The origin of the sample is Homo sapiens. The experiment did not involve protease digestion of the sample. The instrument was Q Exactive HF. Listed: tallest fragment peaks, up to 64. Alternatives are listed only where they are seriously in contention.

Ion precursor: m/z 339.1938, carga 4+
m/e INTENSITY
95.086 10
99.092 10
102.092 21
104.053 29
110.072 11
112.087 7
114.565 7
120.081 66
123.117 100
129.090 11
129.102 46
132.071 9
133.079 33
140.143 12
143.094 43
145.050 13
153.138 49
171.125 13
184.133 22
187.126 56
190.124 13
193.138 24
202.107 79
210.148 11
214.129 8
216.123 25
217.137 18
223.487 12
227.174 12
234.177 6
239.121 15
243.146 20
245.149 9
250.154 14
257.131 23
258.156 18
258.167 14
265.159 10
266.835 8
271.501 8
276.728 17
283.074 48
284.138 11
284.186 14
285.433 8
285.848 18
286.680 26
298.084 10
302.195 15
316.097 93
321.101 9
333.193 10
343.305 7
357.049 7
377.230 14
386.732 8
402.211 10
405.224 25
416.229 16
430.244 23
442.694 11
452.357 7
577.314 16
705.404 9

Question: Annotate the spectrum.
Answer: 104.053: imm. M; 112.087: imm. R-NH3; 120.081: imm. F; 129.102: y1-H2O; 258.156: b2; 333.193: y2; 377.230: a3; 405.224: b3; 430.244: y3; 577.314: y4; 705.404: y5

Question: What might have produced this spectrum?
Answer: RTFMIKFPWK (prob. 0.99)

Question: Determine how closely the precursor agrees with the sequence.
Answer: Using the theoretical m/z of 339.1930, one obtains an error of +2.5 ppm.